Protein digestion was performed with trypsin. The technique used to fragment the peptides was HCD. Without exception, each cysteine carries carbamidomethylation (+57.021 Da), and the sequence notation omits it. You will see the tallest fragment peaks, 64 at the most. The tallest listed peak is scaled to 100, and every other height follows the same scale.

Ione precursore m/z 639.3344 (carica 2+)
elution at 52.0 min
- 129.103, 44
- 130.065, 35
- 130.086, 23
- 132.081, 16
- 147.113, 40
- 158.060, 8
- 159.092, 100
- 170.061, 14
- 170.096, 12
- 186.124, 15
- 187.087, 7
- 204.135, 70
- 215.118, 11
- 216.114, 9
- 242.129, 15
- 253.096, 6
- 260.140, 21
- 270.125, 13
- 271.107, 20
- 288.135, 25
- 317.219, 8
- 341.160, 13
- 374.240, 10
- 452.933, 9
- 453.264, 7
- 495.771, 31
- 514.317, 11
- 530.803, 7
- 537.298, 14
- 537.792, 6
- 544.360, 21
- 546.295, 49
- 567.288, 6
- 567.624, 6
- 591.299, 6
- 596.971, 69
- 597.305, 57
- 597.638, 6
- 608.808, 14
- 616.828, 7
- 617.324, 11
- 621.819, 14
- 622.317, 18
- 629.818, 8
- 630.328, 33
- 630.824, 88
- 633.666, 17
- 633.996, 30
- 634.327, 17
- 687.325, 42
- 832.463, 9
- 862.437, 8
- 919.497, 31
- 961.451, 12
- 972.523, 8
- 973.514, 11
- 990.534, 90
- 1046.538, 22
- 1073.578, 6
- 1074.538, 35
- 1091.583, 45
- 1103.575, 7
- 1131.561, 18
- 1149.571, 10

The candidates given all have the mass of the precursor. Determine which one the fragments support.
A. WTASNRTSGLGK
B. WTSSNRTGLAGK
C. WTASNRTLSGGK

A fits best. Matched b and y ion counts: 14 for A, 9 for B and 11 for C.

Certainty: 99%
Labelled peaks: y1-18 129.103, y1-17 130.086, y1 147.113, immonium W 159.092, y2-18 186.124, y2 204.135, a2 260.140, b2-18 270.125, b2 288.135, y3 317.219, b3-18 341.160, y4 374.240, y10(2+) 495.771, y11(2+) 546.295, precursor-18(2+) 630.328, precursor-17(2+) 630.824, y8 832.463, y9 919.497, b9 961.451, y10-18 972.523, y10-17 973.514, y10 990.534, a10 1046.538, y11-18 1073.578, b10 1074.538, y11 1091.583, b11 1131.561